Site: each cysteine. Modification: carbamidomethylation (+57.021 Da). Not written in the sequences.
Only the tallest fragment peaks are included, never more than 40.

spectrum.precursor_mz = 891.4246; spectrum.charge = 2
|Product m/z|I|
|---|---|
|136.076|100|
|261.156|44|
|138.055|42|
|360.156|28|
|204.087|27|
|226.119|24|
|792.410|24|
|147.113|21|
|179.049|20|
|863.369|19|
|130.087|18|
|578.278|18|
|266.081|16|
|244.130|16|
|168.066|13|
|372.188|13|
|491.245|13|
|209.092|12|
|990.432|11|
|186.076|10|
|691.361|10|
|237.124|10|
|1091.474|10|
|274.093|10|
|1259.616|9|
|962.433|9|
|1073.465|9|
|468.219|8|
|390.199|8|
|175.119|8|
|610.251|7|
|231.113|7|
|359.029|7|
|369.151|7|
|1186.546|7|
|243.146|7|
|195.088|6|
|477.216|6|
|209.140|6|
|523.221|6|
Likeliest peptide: [Gln->pyro-Glu]-QFTYSSGHVTLSTENK 99%
Modified residues: cyclisation to pyroglutamate on the N-terminus; Elemental formula: C78H116N20O28; Matched intensity: 63%; Cleavages seen: 10 of 15; Protein: Complement C5 (C5, A0A9L0RMF3); Position in protein: 63-78; Protein's organism: Equus caballus; Precursor neutral mass: 1780.835 Da; Stretches of unproven order: Q1-T3, S6-V9
Ion assignments: 130.09: y1-NH3, 136.08: Y immonium, 147.11: y1, 195.09: int GH, 231.11: a2, 243.15: y2-H2O, 244.13: y2-NH3, 261.16: y2, 360.16: b3, 369.15: int SSGH, 372.19: y3-H2O, 390.20: y3, 491.25: y4, 523.22: b4, 578.28: y5, 610.25: b5, 691.36: y6, 792.41: y7, 962.43: a9, 990.43: b9, 1073.47: b10-H2O, 1091.47: b10, 1186.55: b11-H2O, 1259.62: y12

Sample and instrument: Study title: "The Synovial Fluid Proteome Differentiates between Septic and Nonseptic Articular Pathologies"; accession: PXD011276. Sample species: Equus caballus. The study profiles the equine synovial fluid proteome to find protein markers that separate septic from non-septic joint disease, and osteoarthritis from osteochondrosis. Synovial fluid from clinically diagnosed horses and from healthy abattoir joints was compared by label-free quantitative proteomics. The runs here cover the healthy, osteoarthritis and osteochondrosis groups. Recorded for this sample: material: synovial fluid; health: osteochondrosis; extract: ProteoMiner low-abundance protein enrichment, on-bead tryptic digest. The digestion used trypsin. Instrument: Q Exactive.